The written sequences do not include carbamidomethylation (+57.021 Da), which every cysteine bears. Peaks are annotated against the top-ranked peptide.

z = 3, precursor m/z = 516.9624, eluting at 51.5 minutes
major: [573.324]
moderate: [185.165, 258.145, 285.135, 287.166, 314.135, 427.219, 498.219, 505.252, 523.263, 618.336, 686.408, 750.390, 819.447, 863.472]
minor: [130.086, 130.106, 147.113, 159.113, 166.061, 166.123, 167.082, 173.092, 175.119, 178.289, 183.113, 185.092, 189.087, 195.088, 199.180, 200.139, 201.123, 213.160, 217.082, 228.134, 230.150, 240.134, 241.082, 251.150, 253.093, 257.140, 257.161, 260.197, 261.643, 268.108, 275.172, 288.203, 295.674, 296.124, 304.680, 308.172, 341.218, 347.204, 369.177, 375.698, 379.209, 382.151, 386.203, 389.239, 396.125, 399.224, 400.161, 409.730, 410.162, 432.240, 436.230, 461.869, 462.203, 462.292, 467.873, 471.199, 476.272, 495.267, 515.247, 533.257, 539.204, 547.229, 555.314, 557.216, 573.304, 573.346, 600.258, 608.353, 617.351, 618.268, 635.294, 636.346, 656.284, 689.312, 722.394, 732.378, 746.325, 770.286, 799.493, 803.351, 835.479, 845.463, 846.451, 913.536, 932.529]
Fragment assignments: 147.113 y1, 260.197 y2, 389.239 y3, 476.272 y4, 573.324 y5, 287.166 y5(2+), 686.408 y6, 799.493 y7, 913.536 y8, 195.088 b2, 308.172 b3, 379.209 b4, 436.230 b5, 523.263 b6, 636.346 b7, 750.390 b8, 375.698 b8(2+), 863.472 b9, 432.240 b9(2+), 130.086 y1-NH3, 555.314 y5-H2O, 505.252 b6-H2O, 618.336 b7-H2O, 732.378 b8-H2O, 845.463 b9-H2O, 846.451 b9-NH3, 495.267 a6, 608.353 a7, 722.394 a8, 835.479 a9, 167.082 internal-PS-H2O, 183.113 internal-SI-H2O, 185.092 internal-PS, 189.087 internal-SE-CO, 200.139 internal-IN-CO, 201.123 internal-SI, 217.082 internal-SE, 228.134 internal-IN, 240.134 internal-GSI-H2O, 251.150 internal-HI, 258.145 internal-GSI, 296.124 internal-PSE-H2O, 314.135 internal-PSE, 341.218 internal-INL, 427.219 internal-LPSE
Candidate peptides:
1. GHIAGSINLLPSEIK | 0.99
Mods: none | Calculated mass: 1547.8671 Da | Matched intensity: 66% | Source protein: Uncharacterized protein YibN (yibN, P0AG29) | Organism: Escherichia coli | Stretches of unproven order: G1-H2

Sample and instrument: The sample was sourced from Escherichia coli. Recorded for this sample: run type: fraction series; strain: K12; material: affinity pull-down eluate from cell lysate; genotype: SPA-tagged nusG; treatment: anti-FLAG pull-down, bait NusG; extract: sulfo-SDA crosslinked tryptic peptides, peptide size exclusion fraction; fraction: SEC fraction 10. The peptides come from proteins digested with trypsin. Run on Orbitrap Fusion Lumos.